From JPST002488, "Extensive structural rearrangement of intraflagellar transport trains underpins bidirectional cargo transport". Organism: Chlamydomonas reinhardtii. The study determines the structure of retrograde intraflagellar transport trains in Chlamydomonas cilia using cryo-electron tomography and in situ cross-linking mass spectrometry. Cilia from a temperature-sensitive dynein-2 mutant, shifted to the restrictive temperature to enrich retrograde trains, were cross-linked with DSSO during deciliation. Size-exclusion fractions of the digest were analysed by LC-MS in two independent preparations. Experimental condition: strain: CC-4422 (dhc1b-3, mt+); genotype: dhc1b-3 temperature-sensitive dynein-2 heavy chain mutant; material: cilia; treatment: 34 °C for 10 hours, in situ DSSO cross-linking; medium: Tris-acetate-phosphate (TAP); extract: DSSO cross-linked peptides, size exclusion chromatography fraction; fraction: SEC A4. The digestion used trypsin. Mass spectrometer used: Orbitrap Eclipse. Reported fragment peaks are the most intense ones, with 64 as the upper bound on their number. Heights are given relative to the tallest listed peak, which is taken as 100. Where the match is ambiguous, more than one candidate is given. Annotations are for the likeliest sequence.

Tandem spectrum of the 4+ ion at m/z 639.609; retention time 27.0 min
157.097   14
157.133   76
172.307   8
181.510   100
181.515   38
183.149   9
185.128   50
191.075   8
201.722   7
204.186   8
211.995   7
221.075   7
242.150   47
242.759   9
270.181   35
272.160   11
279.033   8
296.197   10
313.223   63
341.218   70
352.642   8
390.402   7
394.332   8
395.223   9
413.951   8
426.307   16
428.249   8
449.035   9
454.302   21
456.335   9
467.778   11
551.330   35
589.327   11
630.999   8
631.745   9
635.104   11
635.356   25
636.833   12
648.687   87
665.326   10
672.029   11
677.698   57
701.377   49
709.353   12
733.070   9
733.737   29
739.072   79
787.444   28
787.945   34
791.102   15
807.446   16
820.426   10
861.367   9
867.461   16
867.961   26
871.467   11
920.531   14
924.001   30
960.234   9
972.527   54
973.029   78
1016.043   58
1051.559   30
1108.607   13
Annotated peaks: y5 (551.33) | y7 (807.45) | y8 (920.53) | y14++ (787.44) | y15++ (867.46) | y16++ (924.00) | y17++ (972.53) | y17+++ (648.69) | y18++ (1016.04) | y18+++ (677.70) | y19+++ (701.38) | y20+++ (739.07) | y22+++ (791.10) | b2 (185.13) | b3 (242.15) | b4 (341.22) | b5 (454.30) | a2 (157.13) | a4 (313.22) | a5 (426.31) | precursor-H2O++++ (635.10) | precursor-NH3++++ (635.36) | int GV (157.10) | int LGV (270.18) | int IAS (272.16) | y14++ isotope (787.95) | y15++ isotope (867.96) | y17++ isotope (973.03)
Matches:
  ALGVIASPLC[Carbamidomethyl]PLRDTALQQPHLGK (confidence 0.99)
Modified residues: carbamidomethylation on C10
Molecular formula: C113H191N33O32S
Theoretical neutral mass: 2554.4054 Da
Share of listed intensity explained: 70%
Organism: Chlamydomonas reinhardtii
Measured neutral mass: 2554.407 Da
Order taken from the database: A1-L2, P11-A16, P20-K24